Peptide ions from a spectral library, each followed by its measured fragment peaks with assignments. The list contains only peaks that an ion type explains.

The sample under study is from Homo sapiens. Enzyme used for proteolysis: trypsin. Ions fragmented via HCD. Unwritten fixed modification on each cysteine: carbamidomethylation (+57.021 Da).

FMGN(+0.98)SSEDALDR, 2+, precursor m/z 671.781
<peaks>
{112.0869, 0.022} [imm R-NH3],
{120.0807, 0.362} [imm F],
{175.1190, 0.260} [y1],
{189.0697, 0.023} [internal-MG],
{251.1214, 0.721} [a2],
{273.1192, 0.032} [y2-NH3],
{279.1163, 0.101} [b2],
{290.1460, 0.048} [y2],
{304.0961, 0.038} [internal-MGN(+0.98)],
{336.1378, 0.023} [b3],
{403.2301, 0.044} [y3],
{474.2671, 0.283} [y4],
{589.2932, 0.111} [y5],
{718.3375, 0.070} [y6],
{805.3685, 0.172} [y7],
{874.3848, 0.030} [y8-H2O],
{892.4007, 0.416} [y8],
{1007.4271, 0.141} [y9],
{1046.4401, 0.091} [y10-H2O],
{1047.4224, 0.020} [y10-NH3],
{1064.4491, 1.000} [y10],
{1195.4883, 0.133} [y11]
</peaks>
How sure: 99%

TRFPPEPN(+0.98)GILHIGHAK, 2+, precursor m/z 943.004
<peaks>
{110.0718, 0.199} [imm H],
{167.0929, 0.040} [internal-GH-CO],
{195.0880, 0.159} [internal-GH],
{209.1040, 0.128} [internal-HA],
{218.1505, 0.071} [y2],
{241.1297, 0.149} [b2-NH3],
{251.1502, 0.042} [internal-LH],
{258.1566, 0.212} [b2],
{266.1250, 0.105} [internal-GHA],
{308.1724, 0.100} [internal-HIG],
{324.1561, 0.061} [internal-PPE],
{355.2080, 0.124} [y3],
{377.2318, 0.048} [a3],
{379.2076, 0.066} [internal-IGHA],
{405.2248, 0.187} [b3],
{412.2314, 0.276} [y4],
{421.2553, 0.049} [internal-GILH],
{525.3156, 0.201} [y5],
{536.2343, 0.076} [internal-PPEPN(+0.98)],
{662.3743, 0.161} [y6],
{680.8570, 0.089} [b12++],
{700.3744, 0.096} [a6],
{728.3722, 0.423} [b6],
{765.9136, 0.042} [b14++],
{766.4096, 0.051} [b14++ 13C],
{775.4597, 0.055} [y7],
{834.4390, 0.057} [b15++],
{834.9373, 0.071} [b15++ 13C],
{869.9550, 0.074} [b16++],
{934.0018, 0.159} [precursor-H2O++],
{940.4528, 1.000} [b8],
{945.5635, 0.533} [y9],
{1082.5643, 0.043} [a10],
{1110.5497, 0.048} [b10],
{1140.6273, 0.040} [y11-NH3],
{1157.6464, 0.150} [y11],
{1195.6453, 0.069} [a11],
{1223.6439, 0.149} [b11],
{1360.7034, 0.132} [b12],
{1480.7816, 0.046} [y14],
{1530.8103, 0.054} [b14],
{1531.8082, 0.095} [b14 13C]
</peaks>
How sure: 99%